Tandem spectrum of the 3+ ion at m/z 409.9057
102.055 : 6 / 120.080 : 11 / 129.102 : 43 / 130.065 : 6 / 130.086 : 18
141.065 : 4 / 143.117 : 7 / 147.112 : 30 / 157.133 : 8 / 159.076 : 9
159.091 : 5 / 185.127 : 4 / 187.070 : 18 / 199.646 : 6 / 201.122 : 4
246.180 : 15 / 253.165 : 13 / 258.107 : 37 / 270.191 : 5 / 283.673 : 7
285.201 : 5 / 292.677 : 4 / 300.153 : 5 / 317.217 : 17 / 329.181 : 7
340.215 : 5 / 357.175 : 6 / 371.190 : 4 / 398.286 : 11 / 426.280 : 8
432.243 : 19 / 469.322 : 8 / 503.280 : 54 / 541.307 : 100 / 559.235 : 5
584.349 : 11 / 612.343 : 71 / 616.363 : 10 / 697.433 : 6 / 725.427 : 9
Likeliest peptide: LRGVDALADAVK
Reliability: 99%
Modified residues: none
Formula: C53H94N16O17
Error: -2.5 ppm
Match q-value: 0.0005
Source protein: Chaperonin GroEL (groEL, P28598)
Location: 16-27
Order not fixed by the main ion series: L1-R2, G3-V4
Peak identities: 147.112: y1, 246.180: y2, 317.217: y3, 432.243: y4, 503.280: y5, 616.363: y6, 270.191: b2, 426.280: b4, 541.307: b5, 612.343: b6, 725.427: b7, 129.102: y1-H2O, 130.086: y1-NH3, 253.165: b2-NH3, 398.286: a4, 584.349: a6, 697.433: a7, 157.133: int(AL-CO), 159.076: int(DA-CO), 185.127: int(AL), 187.070: int(DA), 258.107: int(ADA), 300.153: int(DAL), 357.175: int(ADAV), 371.190: int(DALA)

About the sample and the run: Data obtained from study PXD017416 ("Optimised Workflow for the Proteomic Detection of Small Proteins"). Sample species: Bacillus subtilis subsp. subtilis str. 168. Recorded for this sample: strain: 168 trp+; material: cells (intracellular proteins); extract: Lys-C digest; method: Q Exactive, HCD. Spectra were acquired by HCD fragmentation.